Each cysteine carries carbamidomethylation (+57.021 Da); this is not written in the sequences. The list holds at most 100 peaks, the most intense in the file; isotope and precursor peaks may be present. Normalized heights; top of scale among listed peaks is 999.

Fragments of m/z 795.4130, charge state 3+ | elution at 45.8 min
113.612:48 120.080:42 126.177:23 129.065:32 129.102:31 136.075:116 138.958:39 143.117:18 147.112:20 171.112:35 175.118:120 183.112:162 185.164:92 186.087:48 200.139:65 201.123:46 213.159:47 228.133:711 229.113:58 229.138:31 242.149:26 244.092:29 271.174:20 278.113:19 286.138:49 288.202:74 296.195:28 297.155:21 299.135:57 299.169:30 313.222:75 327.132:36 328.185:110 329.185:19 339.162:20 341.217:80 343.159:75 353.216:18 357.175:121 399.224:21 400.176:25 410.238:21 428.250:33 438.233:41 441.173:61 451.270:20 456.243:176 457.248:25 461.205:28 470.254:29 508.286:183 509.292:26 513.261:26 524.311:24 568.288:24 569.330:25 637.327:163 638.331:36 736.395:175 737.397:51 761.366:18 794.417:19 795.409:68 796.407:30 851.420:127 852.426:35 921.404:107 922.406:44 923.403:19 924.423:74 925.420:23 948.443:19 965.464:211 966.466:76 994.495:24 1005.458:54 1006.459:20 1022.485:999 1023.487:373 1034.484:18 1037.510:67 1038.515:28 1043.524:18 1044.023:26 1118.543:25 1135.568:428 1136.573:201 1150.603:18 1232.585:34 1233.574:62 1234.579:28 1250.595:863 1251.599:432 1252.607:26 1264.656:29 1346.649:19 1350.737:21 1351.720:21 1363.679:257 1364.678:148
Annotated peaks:
- y1, 175.118
- b2, 186.087
- a3, 271.174
- b3, 299.169
- y7++, 461.205
- precursor+++, 795.409
- y14++, 851.420
- y7, 921.404
- y7 M+1, 922.406
- y7 M+2, 923.403
- y8, 1034.484
- y18++, 1043.524
- y18++ M+1, 1044.023
- b13, 1350.737
Proposed peptide: ANLVEGVRPDSIVIPMQCVMR
Assignment confidence: fairly high
Also possible: nothing close
PTMs: only the fixed ones
Mass error: -0.1 ppm
Bonds covered: 6 of 20
Precursor neutral mass: 2383.217 Da
Likely also present: GAVIDLGNDVEGYLR/2 at m/z 795.91, with b2 129.065, b3 228.133, y2 288.202, b4 341.217, b5 456.243, y4 508.286, y5 637.327, y6 736.395, y8 965.464, y9 1022.485, y10 1135.568, y11 1250.595, y12 1363.679

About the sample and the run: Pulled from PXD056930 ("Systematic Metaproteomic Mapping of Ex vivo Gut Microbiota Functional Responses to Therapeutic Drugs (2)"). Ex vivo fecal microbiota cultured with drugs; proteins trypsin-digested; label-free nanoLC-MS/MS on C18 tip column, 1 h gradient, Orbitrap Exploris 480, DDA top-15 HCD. Experimental condition: organism: human gut metagenome; material: feces (ex vivo cultured gut microbiota). Proteolytic enzyme: trypsin. These are HCD spectra acquired on Orbitrap Exploris 480.